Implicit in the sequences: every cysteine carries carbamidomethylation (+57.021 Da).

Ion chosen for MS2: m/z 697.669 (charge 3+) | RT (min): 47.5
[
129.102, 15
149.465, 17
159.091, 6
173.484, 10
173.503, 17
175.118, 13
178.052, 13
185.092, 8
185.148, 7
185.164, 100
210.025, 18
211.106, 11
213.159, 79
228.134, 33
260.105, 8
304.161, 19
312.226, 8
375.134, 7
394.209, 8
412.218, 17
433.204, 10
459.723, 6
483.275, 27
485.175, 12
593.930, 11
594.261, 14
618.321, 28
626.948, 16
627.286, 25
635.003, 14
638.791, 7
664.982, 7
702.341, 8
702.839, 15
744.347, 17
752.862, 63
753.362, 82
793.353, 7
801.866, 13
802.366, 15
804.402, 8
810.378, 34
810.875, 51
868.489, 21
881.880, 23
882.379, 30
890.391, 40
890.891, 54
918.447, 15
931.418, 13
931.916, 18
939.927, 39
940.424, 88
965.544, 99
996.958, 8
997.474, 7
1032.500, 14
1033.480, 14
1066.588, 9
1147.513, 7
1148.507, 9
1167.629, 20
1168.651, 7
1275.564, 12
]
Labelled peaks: 175.118 [y1 +R] | 304.161 [y2 +E] | 433.204 [y3 +E] | 618.321 [y5 +GK] | 804.402 [y6 +W] | 918.447 [y7 +N] | 459.723 [y7++] | 1032.500 [y8 +N] | 1147.513 [y9 +D] | 1275.564 [y10 +Q] | 702.341 [y11++ +K] | 752.862 [y12++ +T] | 810.378 [y13++ +N[Deamidated]] | 890.391 [y14++ +C] | 593.930 [y14+++] | 939.927 [y15++ +V] | 626.948 [y15+++] | 213.159 [b2 +VI] | 312.226 [b3 +V] | 744.347 [y12-NH3++] | 801.866 [y13-NH3++] | 881.880 [y14-NH3++] | 931.418 [y15-NH3++] | 185.164 [a2] | 375.134 [int(VCN[Deamidated])] | 159.091 [imm(W)] | 594.261 [y14+++ isotope] | 627.286 [y15+++ isotope] | 753.362 [y12++ isotope] | 802.366 [y13-NH3++ isotope] | 810.875 [y13++ isotope] | 882.379 [y14-NH3++ isotope] | 890.891 [y14++ isotope] | 931.916 [y15-NH3++ isotope] | 1148.507 [y9 isotope]
Sequences that fit:
1. VIVCN[Deamidated]TKQDNNWGKEER (95%)
Modifications: deamidation on N5
Chemical formula: C87H139N27O31S
Calculated mass: 2089.9851 Da
Explained intensity: 62%
Bond coverage: 14 of 16
Source protein: Galectin-3 (Lgals3, P16110)
Location: 184-200
Measured neutral mass: 2089.985 Da
Residues the ladder does not order: V1-I2, G13-K14

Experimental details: The sample material stems from Mus musculus. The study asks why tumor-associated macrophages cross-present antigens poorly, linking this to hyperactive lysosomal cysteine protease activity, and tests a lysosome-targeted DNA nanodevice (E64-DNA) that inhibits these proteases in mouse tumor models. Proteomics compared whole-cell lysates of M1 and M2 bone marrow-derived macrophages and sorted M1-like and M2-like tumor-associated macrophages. Cells lysed in 4% sodium deoxycholate, reduced with DTT, alkylated with iodoacetamide, trypsin digested overnight, SDC removed by TFA precipitation, desalted on Oasis HLB µElution plate; LC-MS/MS on Orbitrap Fusion Lumos. The protease used was trypsin. Spectra from Orbitrap Fusion Lumos, fragmentation method HCD.